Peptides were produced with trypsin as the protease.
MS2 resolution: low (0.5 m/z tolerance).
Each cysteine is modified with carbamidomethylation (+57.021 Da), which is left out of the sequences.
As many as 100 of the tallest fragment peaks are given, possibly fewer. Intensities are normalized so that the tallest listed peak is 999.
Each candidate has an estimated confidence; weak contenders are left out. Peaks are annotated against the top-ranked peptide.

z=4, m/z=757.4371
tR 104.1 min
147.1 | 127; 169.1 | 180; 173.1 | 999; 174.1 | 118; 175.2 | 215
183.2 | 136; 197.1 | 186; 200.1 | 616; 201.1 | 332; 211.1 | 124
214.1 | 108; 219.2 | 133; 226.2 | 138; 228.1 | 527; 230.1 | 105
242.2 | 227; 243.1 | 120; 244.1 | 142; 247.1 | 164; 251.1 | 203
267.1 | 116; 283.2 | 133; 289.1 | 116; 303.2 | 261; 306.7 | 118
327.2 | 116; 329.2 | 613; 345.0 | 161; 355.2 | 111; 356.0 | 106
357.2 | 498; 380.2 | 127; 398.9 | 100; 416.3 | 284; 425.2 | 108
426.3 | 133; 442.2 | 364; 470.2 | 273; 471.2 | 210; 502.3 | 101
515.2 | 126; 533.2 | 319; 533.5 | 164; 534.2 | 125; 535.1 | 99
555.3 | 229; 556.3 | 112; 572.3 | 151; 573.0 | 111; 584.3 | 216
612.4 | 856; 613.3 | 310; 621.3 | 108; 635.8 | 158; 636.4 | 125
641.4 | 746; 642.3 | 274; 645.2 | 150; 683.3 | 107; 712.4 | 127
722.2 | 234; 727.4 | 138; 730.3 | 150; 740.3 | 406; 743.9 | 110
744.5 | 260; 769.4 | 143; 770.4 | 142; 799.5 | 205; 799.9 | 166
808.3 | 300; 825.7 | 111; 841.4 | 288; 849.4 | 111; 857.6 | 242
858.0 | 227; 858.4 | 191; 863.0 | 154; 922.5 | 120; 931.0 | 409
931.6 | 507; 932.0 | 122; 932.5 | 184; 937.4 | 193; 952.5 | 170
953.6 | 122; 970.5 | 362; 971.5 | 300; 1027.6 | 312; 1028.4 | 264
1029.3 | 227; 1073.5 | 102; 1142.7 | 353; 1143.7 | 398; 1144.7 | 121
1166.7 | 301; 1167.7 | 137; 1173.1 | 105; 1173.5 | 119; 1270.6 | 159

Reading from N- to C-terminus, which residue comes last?
It is lysine (K).

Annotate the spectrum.
147.1: y1; 173.1: a2; 228.1: y2-H2O; 244.1: y4++; 329.2: b3; 425.2: b4-NH3; 442.2: b4 or b8++; 555.3: b5; 556.3: b5 iso1; 635.8: y11++; 641.4: y6; 642.3: y6 iso1; 743.9: y13++; 769.4: y7; 808.3: y14++; 857.6: y15++; 931.0: y16++; 952.5: b9-H2O; 970.5: b9; 1027.6: y9-H2O; 1142.7: y10; 1166.7: b11; 1167.7: b11 iso1; 1270.6: b23++ or y11

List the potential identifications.
SIQIIKAESPVFVQTDKPIYKPGQIVK
Match confidence: firm
Competing matches: none

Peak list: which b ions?
b3, b5, b9 and b11.

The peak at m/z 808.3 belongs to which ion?
At m/z 808.3 the ion is y14++, which denotes the last 14 residues (QTDKPIYKPGQIVK), charge 2+.